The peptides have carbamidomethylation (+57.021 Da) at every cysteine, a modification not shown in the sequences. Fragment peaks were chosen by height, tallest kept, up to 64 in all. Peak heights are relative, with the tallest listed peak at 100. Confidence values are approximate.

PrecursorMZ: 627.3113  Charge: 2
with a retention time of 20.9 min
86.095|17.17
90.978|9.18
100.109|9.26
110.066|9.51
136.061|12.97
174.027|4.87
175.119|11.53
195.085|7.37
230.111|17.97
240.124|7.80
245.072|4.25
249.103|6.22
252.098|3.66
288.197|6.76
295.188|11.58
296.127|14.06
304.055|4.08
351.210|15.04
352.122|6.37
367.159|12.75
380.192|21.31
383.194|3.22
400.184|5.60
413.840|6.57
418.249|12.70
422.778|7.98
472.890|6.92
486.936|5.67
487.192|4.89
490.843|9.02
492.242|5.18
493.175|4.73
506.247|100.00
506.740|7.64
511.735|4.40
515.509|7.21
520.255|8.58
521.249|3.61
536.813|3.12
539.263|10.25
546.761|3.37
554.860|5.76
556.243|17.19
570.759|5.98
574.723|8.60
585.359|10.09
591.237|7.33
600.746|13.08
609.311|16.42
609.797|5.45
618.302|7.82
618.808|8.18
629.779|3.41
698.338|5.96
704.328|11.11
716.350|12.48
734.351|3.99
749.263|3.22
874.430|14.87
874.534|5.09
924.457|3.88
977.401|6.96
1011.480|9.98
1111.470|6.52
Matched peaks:
ion	m/z
imm L/I	86.095
y1	175.119
b3	380.192
y9++	506.247
b5-H2O	520.255
y10++	570.759
precursor-H2O++	618.302
precursor-NH3++	618.808
y6-H2O	698.338
b7-H2O	704.328
y6	716.350
y8	874.430
y9	1011.480
Hits:
1. IEHGTPSDEIR 0.99
Formula: C52H84N16O20 | Precursor mass error: +2.6 ppm | Bonds covered: 5 of 10 | Protein match: Stress response protein (usp, I3RBA8) | Position in protein: 231-241

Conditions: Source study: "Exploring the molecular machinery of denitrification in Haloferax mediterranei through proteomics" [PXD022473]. Derived from Haloferax mediterranei ATCC 33500. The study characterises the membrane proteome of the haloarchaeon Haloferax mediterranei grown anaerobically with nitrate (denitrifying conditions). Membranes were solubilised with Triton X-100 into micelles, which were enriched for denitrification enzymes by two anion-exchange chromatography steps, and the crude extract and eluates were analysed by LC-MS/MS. Recorded for this sample: strain: R-4 (ATCC 33500); material: membrane fraction (detergent micelles); genotype: wild type; treatment: anaerobic with 50 mM nitrate (denitrifying); time: 6 days anaerobic incubation; medium: 20% salt water with 0.5% yeast extract; extract: Triton X-100 solubilised membrane proteins; method: reversed-phase peptide LC, positive ESI QTOF, Auto MS/MS. Cleaved with trypsin. Fragmented using CID.